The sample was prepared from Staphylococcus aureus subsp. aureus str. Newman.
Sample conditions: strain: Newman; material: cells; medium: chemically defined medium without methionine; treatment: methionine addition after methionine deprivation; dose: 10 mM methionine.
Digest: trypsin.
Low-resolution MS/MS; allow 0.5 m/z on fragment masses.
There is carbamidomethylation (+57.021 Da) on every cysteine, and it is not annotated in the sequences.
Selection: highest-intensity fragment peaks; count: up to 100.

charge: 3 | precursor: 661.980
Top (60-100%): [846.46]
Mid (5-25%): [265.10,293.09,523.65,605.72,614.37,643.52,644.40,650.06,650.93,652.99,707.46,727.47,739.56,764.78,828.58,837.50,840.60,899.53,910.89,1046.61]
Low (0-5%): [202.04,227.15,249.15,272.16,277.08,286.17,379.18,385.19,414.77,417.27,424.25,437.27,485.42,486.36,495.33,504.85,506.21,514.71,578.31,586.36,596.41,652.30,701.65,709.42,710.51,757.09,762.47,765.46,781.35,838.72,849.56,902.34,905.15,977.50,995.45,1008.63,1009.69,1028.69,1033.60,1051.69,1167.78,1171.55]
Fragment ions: y9 at 1008.63; y9++ at 504.85; y10 at 1171.55; y10++ at 586.36; y12++ at 707.46; y13++ at 764.78; y14++ at 846.46; y15++ at 910.89; b2 at 293.09; b13++ at 781.35; y14-H2O++ at 837.50; a2 at 265.10; y9 isotope at 1009.69
Candidates, best first:
1) YEYDLEYGTNVLTMHK[Label:13C(6)15N(2)] [99%]
Mods: a heavy SILAC label on K16
Intensity explained: 45%
Cleavages seen: 7 of 15
Protein's organism: Staphylococcus aureus